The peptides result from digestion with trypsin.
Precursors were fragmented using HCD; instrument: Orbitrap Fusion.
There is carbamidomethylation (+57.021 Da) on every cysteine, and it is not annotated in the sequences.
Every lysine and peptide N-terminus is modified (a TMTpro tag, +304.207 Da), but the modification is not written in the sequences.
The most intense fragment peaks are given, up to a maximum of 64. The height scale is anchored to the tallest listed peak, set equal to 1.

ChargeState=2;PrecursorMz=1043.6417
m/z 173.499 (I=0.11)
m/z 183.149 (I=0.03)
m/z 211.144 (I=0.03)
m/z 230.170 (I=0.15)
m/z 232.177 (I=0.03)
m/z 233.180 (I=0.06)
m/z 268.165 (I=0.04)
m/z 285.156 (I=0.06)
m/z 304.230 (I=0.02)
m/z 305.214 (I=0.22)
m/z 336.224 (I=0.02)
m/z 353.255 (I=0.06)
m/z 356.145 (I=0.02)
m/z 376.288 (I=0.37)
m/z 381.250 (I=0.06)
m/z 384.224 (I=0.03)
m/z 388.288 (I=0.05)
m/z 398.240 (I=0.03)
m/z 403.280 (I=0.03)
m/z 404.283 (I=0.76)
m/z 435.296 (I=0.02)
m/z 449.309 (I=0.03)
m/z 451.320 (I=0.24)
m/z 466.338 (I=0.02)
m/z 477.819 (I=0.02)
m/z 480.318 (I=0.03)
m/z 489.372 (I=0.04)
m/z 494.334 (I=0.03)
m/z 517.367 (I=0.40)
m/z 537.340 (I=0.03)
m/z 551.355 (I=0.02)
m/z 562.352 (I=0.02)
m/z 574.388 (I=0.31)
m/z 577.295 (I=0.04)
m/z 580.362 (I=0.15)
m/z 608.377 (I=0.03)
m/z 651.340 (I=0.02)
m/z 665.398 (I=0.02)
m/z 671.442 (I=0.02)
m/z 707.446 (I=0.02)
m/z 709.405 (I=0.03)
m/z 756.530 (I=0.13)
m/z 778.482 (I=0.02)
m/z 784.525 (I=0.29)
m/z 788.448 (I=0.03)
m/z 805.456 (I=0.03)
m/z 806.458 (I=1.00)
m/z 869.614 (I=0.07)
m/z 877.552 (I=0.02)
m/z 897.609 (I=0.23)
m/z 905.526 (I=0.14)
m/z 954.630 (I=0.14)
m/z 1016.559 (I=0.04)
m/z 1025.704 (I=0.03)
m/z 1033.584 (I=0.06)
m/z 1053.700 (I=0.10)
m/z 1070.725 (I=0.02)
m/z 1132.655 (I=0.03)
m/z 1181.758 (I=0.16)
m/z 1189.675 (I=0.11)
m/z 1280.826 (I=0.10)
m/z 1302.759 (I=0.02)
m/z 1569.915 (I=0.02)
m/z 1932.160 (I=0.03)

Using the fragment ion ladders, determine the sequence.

Converting the precursor at m/z 1043.6417 (2+) to neutral mass gives 2085.269 Da.

y series from the C-terminal end, starting value H2O + H+ (19.018):
y1 451.320: +432.302 = K(+304.21)
y2 580.362: +129.042 = E
y3 709.405: +129.043 = E
y4 806.458: +97.053 = P
y5 905.526: +99.068 = V
y6 1033.584: +128.058 = Q
y7 1132.655: +99.071 = V
y8 1189.675: +57.020 = G
y9 1302.759: +113.084 = L/I
y? 1569.915: +267.156 = residues left unassigned
Last y ion to whole peptide (MH+): 516.36 = a gap consistent with L/I + V, after taking off the terminal +304.21

b ladder as read from the N-terminus, with a proton (1.007) as the base:
b1 404.283: +403.276 = V with the terminal +304.21
b2 517.367: +113.084 = L/I
b3 574.388: +57.021 = G
b4 671.442: +97.054 = P
b5 784.525: +113.083 = L/I
b6 897.609: +113.084 = L/I
b7 954.630: +57.021 = G
b8 1053.700: +99.070 = V
b9 1181.758: +128.058 = Q
b10 1280.826: +99.068 = V

The peptide that matches is VLGPLIGVQVPEEK, with a calculated mass of 2085.269 Da. Telling L from I takes more than these masses.

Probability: 99%
Annotation: {"183.149": "int. PL-CO", "211.144": "int. PL", "268.165": "int. LGP", "285.156": "int. GVQ", "305.214": "whole tag", "356.145": "int. PEE", "376.288": "a1", "381.250": "int. LGPL", "384.224": "int. GVQV", "398.240": "int. IGVQ", "404.283": "b1", "451.320": "y1", "480.318": "int. PLIGV", "489.372": "a2", "517.367": "b2", "562.352": "y2-H2O", "574.388": "b3", "580.362": "y2", "608.377": "int. PLIGVQ", "671.442": "b4", "709.405": "y3", "756.530": "a5", "784.525": "b5", "788.448": "y4-H2O", "806.458": "y4", "869.614": "a6", "897.609": "b6", "905.526": "y5", "954.630": "b7", "1016.559": "y6-NH3", "1025.704": "a8", "1033.584": "y6", "1053.700": "b8", "1132.655": "y7", "1181.758": "b9", "1189.675": "y8", "1280.826": "b10", "1302.759": "y9", "1569.915": "y12"}